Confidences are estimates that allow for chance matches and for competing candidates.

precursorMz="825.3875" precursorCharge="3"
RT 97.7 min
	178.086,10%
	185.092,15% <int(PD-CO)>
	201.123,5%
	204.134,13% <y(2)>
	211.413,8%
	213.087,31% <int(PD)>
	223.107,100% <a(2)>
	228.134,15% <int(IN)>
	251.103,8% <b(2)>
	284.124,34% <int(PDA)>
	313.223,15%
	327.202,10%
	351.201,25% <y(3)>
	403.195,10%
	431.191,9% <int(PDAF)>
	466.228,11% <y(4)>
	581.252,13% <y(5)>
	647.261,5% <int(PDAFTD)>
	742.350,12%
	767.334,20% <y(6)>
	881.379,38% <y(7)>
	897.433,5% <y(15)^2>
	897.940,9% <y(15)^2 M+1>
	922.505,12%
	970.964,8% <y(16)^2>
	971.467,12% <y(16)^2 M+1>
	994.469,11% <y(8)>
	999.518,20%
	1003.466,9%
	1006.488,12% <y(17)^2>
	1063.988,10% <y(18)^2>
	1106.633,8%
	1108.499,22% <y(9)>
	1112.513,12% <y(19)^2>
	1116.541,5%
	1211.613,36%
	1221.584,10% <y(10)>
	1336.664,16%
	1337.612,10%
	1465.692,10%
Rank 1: SYPDAFTDLKDININWDDFGK
P(correct): 99%
Modified residues: none | Calculated monoisotopic mass: 2473.1438 Da | Error: -1.3 ppm | Bond coverage: 14 of 20 | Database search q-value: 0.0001 | Observed mass: 2473.141 Da | Residues the ladder does not order: S1-Y2, T7-D11, G20-K21

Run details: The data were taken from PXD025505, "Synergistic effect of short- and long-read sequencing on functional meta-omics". Experimental condition: organism: human gut metagenome; material: feces; clinical group: healthy; extract: protein fraction from sequential DNA/RNA/protein extraction, in-gel tryptic digest. The sample was digested using trypsin. What were the spectra measured on? Q Exactive HF.